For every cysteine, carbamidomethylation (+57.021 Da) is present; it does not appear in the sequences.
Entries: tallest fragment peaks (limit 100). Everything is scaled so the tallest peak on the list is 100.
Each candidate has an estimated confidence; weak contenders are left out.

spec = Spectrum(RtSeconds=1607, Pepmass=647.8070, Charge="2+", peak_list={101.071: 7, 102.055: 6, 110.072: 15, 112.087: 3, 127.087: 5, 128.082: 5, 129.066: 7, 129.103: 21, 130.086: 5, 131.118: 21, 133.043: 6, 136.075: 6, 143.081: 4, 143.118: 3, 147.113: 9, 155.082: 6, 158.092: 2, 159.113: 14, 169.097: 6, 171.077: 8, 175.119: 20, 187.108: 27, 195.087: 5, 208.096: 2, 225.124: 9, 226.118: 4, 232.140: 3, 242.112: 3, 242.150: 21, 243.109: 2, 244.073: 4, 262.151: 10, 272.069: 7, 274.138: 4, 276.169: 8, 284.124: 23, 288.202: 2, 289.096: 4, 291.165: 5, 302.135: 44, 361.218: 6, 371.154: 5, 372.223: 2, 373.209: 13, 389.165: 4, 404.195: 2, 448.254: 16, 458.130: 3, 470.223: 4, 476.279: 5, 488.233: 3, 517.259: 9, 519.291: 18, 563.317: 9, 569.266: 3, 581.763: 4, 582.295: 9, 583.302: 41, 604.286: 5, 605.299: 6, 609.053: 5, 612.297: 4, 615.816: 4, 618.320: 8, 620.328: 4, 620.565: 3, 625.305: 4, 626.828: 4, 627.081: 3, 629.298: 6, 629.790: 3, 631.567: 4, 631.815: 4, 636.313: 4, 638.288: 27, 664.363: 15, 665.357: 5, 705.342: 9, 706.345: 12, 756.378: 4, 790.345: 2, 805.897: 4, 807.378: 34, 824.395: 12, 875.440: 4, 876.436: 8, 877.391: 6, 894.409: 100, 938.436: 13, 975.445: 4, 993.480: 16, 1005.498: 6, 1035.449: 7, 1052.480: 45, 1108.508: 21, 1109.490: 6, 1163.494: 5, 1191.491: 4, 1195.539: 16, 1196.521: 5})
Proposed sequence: VSN(+0.98)VSCQASVSR (prob. 99%)
Modified residues: deamidation on N3; Calculated mass: 1293.5983 Da; Precursor mass error: +0.9 ppm; Intensity explained: 43%; Source protein: Phospholipid transfer protein (PLTP, P55058); Protein positions: 141-152; Order taken from the database: C6-Q7
Marked peaks: y1 = 175.119; y2 = 262.151; y3 = 361.218; y4 = 448.254; y5 = 519.291; y7 = 807.378; y7++ = 404.195; y8 = 894.409; y9 = 993.480; y10 = 1108.508; y11 = 1195.539; b2 = 187.108; b3 = 302.135; b5 = 488.233; y1-NH3 = 158.092; y7-NH3 = 790.345; y8-NH3 = 877.391; b2-H2O = 169.097; b3-H2O = 284.124; b5-H2O = 470.223; a2 = 159.113; a3 = 274.138; internal CQ = 289.096; internal SN(+0.98)VS = 389.165; immonium Q = 101.071; immonium R-NH3 = 112.087; immonium C(cam) = 133.043

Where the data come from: Organism: Homo sapiens. Sample details: material: lung tissue; clinical group: lung adenocarcinoma tumor; method: nanoLC-MS/MS, Q Exactive Plus, data-dependent, label-free. Digestion: trypsin. Tandem mass spectra were obtained by HCD.